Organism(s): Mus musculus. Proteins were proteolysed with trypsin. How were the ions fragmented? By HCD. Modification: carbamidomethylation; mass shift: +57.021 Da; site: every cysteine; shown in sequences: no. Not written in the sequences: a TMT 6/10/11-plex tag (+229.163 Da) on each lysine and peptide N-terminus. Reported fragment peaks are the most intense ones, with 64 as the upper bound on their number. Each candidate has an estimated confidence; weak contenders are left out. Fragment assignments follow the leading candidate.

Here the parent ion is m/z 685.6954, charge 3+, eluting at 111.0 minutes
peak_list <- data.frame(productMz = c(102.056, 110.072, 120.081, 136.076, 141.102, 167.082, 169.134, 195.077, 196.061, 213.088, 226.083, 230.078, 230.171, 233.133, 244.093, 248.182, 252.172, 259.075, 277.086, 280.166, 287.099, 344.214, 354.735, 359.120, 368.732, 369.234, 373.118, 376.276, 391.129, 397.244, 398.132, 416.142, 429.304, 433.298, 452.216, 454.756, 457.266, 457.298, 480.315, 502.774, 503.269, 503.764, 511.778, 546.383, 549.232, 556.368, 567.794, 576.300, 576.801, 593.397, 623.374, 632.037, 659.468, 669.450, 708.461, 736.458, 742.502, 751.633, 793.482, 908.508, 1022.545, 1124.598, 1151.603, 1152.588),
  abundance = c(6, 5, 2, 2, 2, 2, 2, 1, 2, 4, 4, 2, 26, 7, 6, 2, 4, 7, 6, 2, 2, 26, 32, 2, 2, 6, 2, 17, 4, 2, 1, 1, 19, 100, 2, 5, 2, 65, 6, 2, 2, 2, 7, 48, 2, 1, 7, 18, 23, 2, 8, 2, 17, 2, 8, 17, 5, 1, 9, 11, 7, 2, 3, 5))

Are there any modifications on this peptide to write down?
Yes, the peptide carries phosphorylation on S4 and oxidation on M10.

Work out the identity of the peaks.
- 376.276: y(1)+
- 433.298: y(2)+
- 546.383: y(3)+
- 659.468: y(4)+
- 344.214: b(1)+
- 457.298: b(2)+
- 742.502: y(5)-CH4SO+
- 623.374: b(4)-H3PO4+
- 736.458: b(5)-H3PO4+
- 793.482: b(6)-H3PO4+
- 908.508: b(7)-H3PO4+
- 1022.545: b(8)-H3PO4+
- 1151.603: b(9)-H3PO4+
- 429.304: a(2)+
- 226.083: int(NE-H2O)
- 230.078: int(DN)
- 244.093: int(NE)
- 259.075: int(EM[Oxidation]-H2O)
- 277.086: int(EM[Oxidation])
- 287.099: int(GDN)
- 359.120: int(DNE)
- 373.118: int(NEM[Oxidation]-H2O)
- 391.129: int(NEM[Oxidation])
- 416.142: int(GDNE)
- 102.056: immonium E
- 230.171: tag ion

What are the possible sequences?
1. NLPS[Phospho]LGDNEM[Oxidation]LIGK	confident, 99%

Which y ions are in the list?
y1, y2, y3 and y4.